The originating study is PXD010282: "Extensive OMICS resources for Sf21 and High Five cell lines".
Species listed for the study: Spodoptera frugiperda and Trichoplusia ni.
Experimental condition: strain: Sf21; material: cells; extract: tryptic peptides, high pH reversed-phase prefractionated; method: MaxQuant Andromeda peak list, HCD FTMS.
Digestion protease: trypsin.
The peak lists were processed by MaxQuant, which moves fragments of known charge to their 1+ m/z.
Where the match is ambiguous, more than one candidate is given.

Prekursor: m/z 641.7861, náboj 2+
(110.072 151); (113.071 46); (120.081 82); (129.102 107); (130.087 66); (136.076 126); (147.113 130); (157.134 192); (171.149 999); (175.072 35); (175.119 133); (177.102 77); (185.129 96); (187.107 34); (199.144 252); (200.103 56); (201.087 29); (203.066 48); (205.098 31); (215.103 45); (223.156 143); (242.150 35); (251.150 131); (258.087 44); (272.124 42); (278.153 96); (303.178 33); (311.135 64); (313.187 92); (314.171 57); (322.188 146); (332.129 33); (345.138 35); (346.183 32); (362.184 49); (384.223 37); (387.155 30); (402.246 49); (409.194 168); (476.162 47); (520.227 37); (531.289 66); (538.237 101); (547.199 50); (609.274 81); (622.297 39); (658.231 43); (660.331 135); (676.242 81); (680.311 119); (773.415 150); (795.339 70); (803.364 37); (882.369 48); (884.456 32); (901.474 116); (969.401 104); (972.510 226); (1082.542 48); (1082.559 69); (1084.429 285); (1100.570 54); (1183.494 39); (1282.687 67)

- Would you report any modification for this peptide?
  Negative.

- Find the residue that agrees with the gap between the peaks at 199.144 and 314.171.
  The gap amounts to 115.027; the matching residue is aspartate (D) at residue mass 115.027.

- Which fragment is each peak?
  171.149 is a2, 1084.429 is y10, 199.144 is b2, 409.194 is y3, 147.113 is y1, 680.311 is y6, 129.102 is y1-H2O, 969.401 is y9, 538.237 is y4, 278.153 is y2, 609.274 is y5, 795.339 is y7, 130.087 is y1-NH3, 314.171 is b3, 203.066 is int DS, 882.369 is y8, 215.103 is int VD, 272.124 is int AAE, 1183.494 is y11, 520.227 is y4-H2O, 345.138 is int SDAA, 175.072 is int SS, 187.107 is int VD-CO, 332.129 is int AEM, 201.087 is int AE

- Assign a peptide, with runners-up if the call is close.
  {"VVDSSDAAEMMK": "99%"}